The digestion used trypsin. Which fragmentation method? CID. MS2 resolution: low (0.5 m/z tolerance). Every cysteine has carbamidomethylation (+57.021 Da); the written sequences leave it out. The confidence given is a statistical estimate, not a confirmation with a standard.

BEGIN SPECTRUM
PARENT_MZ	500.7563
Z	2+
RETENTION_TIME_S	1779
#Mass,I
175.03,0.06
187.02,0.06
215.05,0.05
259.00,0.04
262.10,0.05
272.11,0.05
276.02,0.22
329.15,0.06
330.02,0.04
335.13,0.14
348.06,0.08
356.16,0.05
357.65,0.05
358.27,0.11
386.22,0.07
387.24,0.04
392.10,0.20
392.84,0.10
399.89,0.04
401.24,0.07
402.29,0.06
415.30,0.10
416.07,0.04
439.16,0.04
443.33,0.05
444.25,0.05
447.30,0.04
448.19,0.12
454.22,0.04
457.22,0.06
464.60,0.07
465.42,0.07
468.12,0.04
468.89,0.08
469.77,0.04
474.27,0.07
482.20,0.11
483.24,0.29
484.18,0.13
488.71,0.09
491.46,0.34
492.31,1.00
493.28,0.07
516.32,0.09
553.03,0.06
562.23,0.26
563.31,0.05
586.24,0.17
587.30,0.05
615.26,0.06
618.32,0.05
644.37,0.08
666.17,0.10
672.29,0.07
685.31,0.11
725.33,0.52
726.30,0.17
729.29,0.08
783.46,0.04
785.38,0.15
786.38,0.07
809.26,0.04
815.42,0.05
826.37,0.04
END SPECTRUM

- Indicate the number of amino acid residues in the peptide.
  Its length is 10 residues.

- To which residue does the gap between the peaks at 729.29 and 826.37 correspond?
  Taking the difference yields 97.08, in agreement with proline (P), residue mass 97.05.

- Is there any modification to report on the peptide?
  Modifications to report: none.

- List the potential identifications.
  DSLVEAGGPR
Probability: 99%
Runners-up: -

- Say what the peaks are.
  m/z 272.11: y2+
m/z 329.15: y3+
m/z 386.22: y4+
m/z 415.30: b4+
m/z 457.22: y5+
m/z 491.46: precursor-H2O++
m/z 586.24: y6+
m/z 615.26: b6+
m/z 672.29: b7+
m/z 685.31: y7+
m/z 729.29: b8+
m/z 826.37: b9+

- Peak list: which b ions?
  b4, b6, b7, b8 and b9.

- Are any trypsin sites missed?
  Missed cleavages: none.

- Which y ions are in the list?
  y2, y3, y4, y5, y6 and y7.

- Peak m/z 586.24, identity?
  Identity of m/z 586.24: y6+ - the last 6 residues (EAGGPR), charge 1+.